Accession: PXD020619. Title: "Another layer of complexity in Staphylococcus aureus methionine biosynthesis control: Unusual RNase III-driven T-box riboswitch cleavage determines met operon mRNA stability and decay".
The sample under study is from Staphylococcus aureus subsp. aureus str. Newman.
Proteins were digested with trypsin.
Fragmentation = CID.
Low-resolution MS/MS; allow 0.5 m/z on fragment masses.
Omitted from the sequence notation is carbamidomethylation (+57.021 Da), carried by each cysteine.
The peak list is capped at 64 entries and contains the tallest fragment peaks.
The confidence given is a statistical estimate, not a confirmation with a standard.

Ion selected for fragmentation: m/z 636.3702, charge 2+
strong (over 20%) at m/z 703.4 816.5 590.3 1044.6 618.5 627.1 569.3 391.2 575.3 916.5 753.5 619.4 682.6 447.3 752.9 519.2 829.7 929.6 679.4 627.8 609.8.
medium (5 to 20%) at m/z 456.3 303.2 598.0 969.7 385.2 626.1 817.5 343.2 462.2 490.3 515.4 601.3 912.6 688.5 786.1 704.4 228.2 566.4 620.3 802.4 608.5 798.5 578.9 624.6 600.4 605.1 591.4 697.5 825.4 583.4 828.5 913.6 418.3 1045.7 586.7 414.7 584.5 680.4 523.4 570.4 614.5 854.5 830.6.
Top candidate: VKDIIIATDAGR
Confidence: 99%
Alternatives: none found
Mods: none; Chemical formula: C55H98N16O18; Monoisotopic mass: 1270.7245 Da; Mass error: +1.1 ppm; Source protein: DNA topoisomerase 3 (topB, Q99S17); Measured neutral mass: 1270.726 Da
Interpreted peaks:
b2	228.2
y3	303.2
b3	343.2
y4	418.3
b4	456.3
y5	519.2
b5	569.3
b5 M+1	570.4
y6	590.3
y6 M+1	591.4
precursor-H2O++	627.1
b6	682.6
y7	703.4
y7 M+1	704.4
b7	753.5
y8-H2O	798.5
y8	816.5
y8 M+1	817.5
b8	854.5
y9-NH3	912.6
y9-NH3 M+1	913.6
y9	929.6
b9	969.7
y10	1044.6
y10 M+1	1045.7